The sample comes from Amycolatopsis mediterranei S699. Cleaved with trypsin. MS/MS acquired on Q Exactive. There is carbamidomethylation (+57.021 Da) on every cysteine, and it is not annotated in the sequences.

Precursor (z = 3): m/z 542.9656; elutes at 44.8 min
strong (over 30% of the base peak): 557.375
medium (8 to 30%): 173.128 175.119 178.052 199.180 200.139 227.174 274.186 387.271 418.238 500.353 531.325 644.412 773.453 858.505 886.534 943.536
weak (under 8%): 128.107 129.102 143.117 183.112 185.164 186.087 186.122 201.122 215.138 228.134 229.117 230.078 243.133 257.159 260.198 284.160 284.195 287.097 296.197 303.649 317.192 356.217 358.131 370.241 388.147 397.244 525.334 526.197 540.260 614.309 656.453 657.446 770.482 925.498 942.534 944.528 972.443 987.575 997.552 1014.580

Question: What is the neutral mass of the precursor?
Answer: Take the m/z, subtract 1.00728, multiply what remains by 3, and you get 1625.875 Da.

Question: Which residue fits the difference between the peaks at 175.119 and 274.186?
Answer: Taking the difference yields 99.067, in agreement with valine (V), residue mass 99.068.

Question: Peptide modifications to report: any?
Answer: No.

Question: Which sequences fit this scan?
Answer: LLDSGQAGDNVGLLVR, probability 0.99

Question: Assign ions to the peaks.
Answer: 175.119 (y1) | 274.186 (y2) | 387.271 (y3) | 500.353 (y4) | 557.375 (y5) | 770.482 (y7) | 942.534 (y9) | 227.174 (b2) | 614.309 (b6) | 257.159 (y2-NH3) | 370.241 (y3-NH3) | 925.498 (y9-NH3) | 199.180 (a2) | 186.087 (int(GQ)) | 229.117 (int(LD)) | 230.078 (int(DN)) | 284.195 (int(GLL)) | 287.097 (int(GDN)) | 388.147 (int(DSGQ))
Looks chimeric with: VTLELLTAAR, charge 2, m/z 543.83; its peaks: 201.122 (b2) | 317.192 (y3) | 418.238 (y4) | 531.325 (y5) | 773.453 (y7) | 886.534 (y8) | 987.575 (y9)